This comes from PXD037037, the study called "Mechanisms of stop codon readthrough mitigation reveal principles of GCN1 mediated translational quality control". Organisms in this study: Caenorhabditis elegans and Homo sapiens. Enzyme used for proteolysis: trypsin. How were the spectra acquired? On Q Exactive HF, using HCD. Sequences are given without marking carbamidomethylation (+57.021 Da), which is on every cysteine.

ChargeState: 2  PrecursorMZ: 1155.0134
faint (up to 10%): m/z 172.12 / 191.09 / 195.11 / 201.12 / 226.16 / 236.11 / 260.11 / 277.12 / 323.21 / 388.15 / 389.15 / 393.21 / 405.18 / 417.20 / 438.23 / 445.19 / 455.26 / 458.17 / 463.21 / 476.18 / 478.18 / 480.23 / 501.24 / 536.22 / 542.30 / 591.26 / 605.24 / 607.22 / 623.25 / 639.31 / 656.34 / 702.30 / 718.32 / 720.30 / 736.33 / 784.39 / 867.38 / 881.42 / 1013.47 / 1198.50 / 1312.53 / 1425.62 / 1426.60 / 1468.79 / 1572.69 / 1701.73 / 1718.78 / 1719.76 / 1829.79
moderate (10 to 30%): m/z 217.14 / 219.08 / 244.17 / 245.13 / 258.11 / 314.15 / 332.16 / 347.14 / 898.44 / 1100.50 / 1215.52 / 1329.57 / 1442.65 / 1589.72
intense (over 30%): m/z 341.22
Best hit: MISMQEFLNDSDNQNSNPPK
Confidence: high, 99%
Modifications: none
Formula: C95H149N27O36S2
Theoretical neutral mass: 2308.0100 Da
Share of listed intensity explained: 89%
Neutral mass: 2308.012 Da
Residues whose order the peaks leave open: M1-I2, P19-K20
Fragment ions: 191.09 SM-CO internal, 195.11 PP internal, 201.12 IS internal, 217.14 a2+, 219.08 SM internal, 226.16 y2-H2O+, 244.17 y2+, 245.13 b2+, 258.11 QE internal, 260.11 MQ internal, 277.12 EF internal, 314.15 b3-H2O+, 323.21 y3-H2O+, 332.16 b3+, 341.22 y3+, 347.14 SMQ internal, 389.15 MQE internal, 405.18 QEF internal, 438.23 y4-NH3+, 445.19 b4-H2O+, 455.26 y4+, 463.21 b4+, 476.18 SMQE internal, 536.22 MQEF internal, 542.30 y5+, 591.26 b5+, 639.31 y6-NH3+, 656.34 y6+, 702.30 b6-H2O+, 720.30 b6+, 784.39 y7+, 867.38 b7+, 881.42 y8-NH3+, 898.44 y8+, 1013.47 y9+, 1100.50 y10+, 1198.50 y11-NH3+, 1215.52 y11+, 1312.53 y12-NH3+, 1329.57 y12+, 1425.62 y13-NH3+, 1442.65 y13+, 1572.69 y14-NH3+, 1589.72 y14+, 1701.73 y15-NH3+, 1718.78 y15+, 1829.79 y16-NH3+